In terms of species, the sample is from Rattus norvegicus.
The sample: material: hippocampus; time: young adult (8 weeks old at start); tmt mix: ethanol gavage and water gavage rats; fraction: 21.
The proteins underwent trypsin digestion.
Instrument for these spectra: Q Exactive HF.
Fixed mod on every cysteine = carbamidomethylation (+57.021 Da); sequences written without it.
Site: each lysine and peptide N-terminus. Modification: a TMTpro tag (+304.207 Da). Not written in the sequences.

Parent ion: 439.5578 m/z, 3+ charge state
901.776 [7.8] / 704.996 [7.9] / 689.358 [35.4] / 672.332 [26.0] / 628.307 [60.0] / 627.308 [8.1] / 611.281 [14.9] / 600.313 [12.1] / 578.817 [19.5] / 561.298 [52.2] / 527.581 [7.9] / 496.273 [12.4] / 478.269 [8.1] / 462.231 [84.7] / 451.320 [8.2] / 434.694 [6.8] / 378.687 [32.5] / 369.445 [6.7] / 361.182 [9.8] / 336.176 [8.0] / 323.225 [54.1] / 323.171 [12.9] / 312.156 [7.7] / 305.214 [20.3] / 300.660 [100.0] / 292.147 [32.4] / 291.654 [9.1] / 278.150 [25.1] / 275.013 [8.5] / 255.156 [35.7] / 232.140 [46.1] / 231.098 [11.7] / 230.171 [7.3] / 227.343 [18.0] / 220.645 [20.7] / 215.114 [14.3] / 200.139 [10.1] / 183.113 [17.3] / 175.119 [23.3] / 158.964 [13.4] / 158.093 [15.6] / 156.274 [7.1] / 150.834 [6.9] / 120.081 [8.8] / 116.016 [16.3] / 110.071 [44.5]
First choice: CYQVTEGR (0.99)
Precursor mass error: +0.0 ppm | Explained intensity: 40% | Bonds covered: 6 of 7 | Measured neutral mass: 1315.652 Da
Assigned peaks: y1-NH3 = 158.09, y1 = 175.12, y2-NH3 = 215.11, y2 = 232.14, whole tag = 305.21, y6-H2O^2+ = 336.18, y3 = 361.18, y4 = 462.23, y5 = 561.30, a2 = 600.31, b2 = 628.31, y6-NH3 = 672.33, y6 = 689.36